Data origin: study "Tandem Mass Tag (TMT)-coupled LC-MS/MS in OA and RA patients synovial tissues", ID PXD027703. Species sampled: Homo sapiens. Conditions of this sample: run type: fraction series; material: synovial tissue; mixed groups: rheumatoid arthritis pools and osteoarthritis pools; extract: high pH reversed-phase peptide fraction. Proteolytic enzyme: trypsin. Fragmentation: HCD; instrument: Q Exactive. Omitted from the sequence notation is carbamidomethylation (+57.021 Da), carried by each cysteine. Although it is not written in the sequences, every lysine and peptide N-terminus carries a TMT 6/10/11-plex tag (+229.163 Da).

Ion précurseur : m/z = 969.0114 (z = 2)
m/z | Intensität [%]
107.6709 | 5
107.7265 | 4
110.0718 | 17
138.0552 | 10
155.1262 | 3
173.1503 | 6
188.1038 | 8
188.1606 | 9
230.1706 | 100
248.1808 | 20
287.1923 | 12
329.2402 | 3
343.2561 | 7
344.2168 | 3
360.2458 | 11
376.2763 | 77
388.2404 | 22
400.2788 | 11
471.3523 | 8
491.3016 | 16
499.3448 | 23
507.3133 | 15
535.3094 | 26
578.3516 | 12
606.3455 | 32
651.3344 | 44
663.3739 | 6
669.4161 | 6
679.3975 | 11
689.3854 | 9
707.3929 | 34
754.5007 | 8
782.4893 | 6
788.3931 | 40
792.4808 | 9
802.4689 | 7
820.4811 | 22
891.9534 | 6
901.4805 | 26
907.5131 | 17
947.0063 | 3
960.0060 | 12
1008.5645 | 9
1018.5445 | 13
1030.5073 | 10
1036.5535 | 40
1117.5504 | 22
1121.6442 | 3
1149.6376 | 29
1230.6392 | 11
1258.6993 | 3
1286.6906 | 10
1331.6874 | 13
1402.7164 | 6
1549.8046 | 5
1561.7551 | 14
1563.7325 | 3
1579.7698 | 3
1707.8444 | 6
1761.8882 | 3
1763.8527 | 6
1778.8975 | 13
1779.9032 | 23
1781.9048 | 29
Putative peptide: GTFATLSELHCDK
Probability: 0.99
Could also be: none
Molecular formula: C79[13C]8H139N19[15N]2O26S | Calculated monoisotopic mass: 1936.0130 Da | Precursor mass error: -2.4 ppm | Explained intensity: 75% | Cleavages seen: 12 of 12 | Source protein: Hemoglobin subunit beta (HBB, P68871) | Species: Homo sapiens
Fragment matches:
mz,ion
230.1706,cleaved tag
376.2763,y1
651.3344,y3
1036.5535,b8
788.3931,y4
707.3929,b5
606.3455,b4
1149.6376,b9
535.3094,b3
901.4805,y5
388.2404,b2
820.4811,b6
1117.5504,y7
907.5131,b7
110.0718,imm. H
491.3016,y2
507.3133,a3
1561.7551,b12
1018.5445,b8-H2O
1331.6874,y9
287.1923,b1
960.0060,precursor-H2O++
578.3516,a4
1230.6392,y8
679.3975,a5
360.2458,a2
1286.6906,b10
792.4808,a6
689.3854,b5-H2O
1008.5645,a8
802.4689,b6-H2O
1402.7164,y10
1549.8046,y11
1121.6442,a9
1258.6993,a10